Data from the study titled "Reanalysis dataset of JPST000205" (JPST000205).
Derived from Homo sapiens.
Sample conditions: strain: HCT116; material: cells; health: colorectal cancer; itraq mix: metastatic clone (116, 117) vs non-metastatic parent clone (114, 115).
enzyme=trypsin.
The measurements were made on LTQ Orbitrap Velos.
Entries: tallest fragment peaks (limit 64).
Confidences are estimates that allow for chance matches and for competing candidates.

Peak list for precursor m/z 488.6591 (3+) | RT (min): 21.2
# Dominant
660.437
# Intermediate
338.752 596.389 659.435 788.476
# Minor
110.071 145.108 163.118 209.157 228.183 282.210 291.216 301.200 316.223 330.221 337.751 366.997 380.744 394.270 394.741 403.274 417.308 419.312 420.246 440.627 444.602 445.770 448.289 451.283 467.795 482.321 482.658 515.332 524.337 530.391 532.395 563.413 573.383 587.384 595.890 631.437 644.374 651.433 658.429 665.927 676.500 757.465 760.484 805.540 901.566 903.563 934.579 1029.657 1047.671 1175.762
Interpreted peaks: 145.108 (whole tag); 209.157 (b1++); 282.210 (y2++); 291.216 (y1); 330.221 (b3++); 338.752 (y3++); 394.270 (y4-H2O++); 394.741 (b4++); 403.274 (y4++); 417.308 (b1); 451.283 (b5++); 467.795 (y5++); 482.658 (precursor-H2O+++); 515.332 (y6-H2O++); 524.337 (y6++); 530.391 (b2); 563.413 (y2); 587.384 (b6++); 631.437 (a3); 644.374 (EEIK[iTRAQ4plex] internal); 659.435 (b3); 676.500 (y3); 760.484 (a4); 788.476 (b4); 805.540 (y4); 901.566 (b5); 934.579 (y5); 1029.657 (y6-H2O); 1047.671 (y6)
Match: [iTRAQ4plex]-K[iTRAQ4plex]LEEIK[iTRAQ4plex]K[iTRAQ4plex] - 0.30 or [iTRAQ4plex]-K[iTRAQ4plex]LEELK[iTRAQ4plex]K[iTRAQ4plex] - 0.30 or [iTRAQ4plex]-K[iTRAQ4plex]IEELK[iTRAQ4plex]K[iTRAQ4plex] - 0.30
Precursor neutral mass: 1462.955 Da